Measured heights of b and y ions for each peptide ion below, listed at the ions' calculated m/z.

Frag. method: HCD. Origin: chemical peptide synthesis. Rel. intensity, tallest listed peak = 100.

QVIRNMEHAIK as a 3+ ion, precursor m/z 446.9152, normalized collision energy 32
871.445:12.7 <b(7)>; 842.419:1.6 <y(7)>; 742.403:1.6 <b(6)>; 728.376:3.2 <y(6)>; 611.362:4.8 <b(5)>;
605.840:15.9 <y(10)++>; 597.336:23.8 <y(5)>; 596.816:4.8 <b(10)++>; 556.306:55.6 <y(9)++>; 540.274:4.8 <b(9)++>;
504.756:12.7 <b(8)++>; 499.764:22.2 <y(8)++>; 497.319:4.8 <b(4)>; 468.293:31.7 <y(4)>; 436.226:3.2 <b(7)++>;
364.692:1.6 <y(6)++>; 331.234:28.6 <y(3)>; 260.197:28.6 <y(2)>; 234.650:17.5 <y(4)++>; 228.134:6.3 <b(2)>;
147.113:100.0 <y(1)>

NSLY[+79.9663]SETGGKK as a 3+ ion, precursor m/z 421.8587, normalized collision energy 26
949.403:18.0 <y(8)>; 774.271:2.0 <b(6)>; 706.373:21.0 <y(7)>; 645.228:1.0 <b(5)>; 619.341:6.0 <y(6)>;
575.263:44.0 <y(10)++>; 531.747:65.0 <y(9)++>; 490.298:28.0 <y(5)>; 475.205:100.0 <y(8)++>; 389.251:35.0 <y(4)>;
353.690:15.0 <y(7)++>; 332.229:6.0 <y(3)>; 315.166:5.0 <b(3)>; 275.208:1.0 <y(2)>; 245.653:19.0 <y(5)++>;
202.082:14.0 <b(2)>; 195.129:4.0 <y(4)++>; 147.113:11.0 <y(1)>

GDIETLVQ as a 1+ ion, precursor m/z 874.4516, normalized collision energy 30
728.383:15.0 <b(7)>; 629.314:53.8 <b(6)>; 516.230:100.0 <b(5)>; 415.182:41.3 <b(4)>; 286.140:91.3 <b(3)>;
246.145:67.5 <y(2)>; 147.076:57.5 <y(1)>

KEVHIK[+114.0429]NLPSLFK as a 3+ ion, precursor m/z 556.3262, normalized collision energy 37
1173.699:5.6 <y(9)>; 1076.621:11.1 <b(8)>; 1060.615:16.7 <y(8)>; 963.537:6.9 <b(7)>; 849.494:8.3 <b(6)>;
818.477:29.2 <y(7)>; 704.434:15.3 <y(6)>; 655.883:9.7 <y(10)++>; 630.857:6.9 <b(10)++>; 607.356:33.3 <b(5)>;
591.350:100.0 <y(5)>; 494.272:40.3 <b(4)>; 482.272:13.9 <b(7)++>; 407.265:13.9 <y(3)>; 357.213:6.9 <b(3)>;
296.179:5.6 <y(5)++>; 294.181:59.7 <y(2)>; 258.145:9.7 <b(2)>; 147.113:81.9 <y(1)>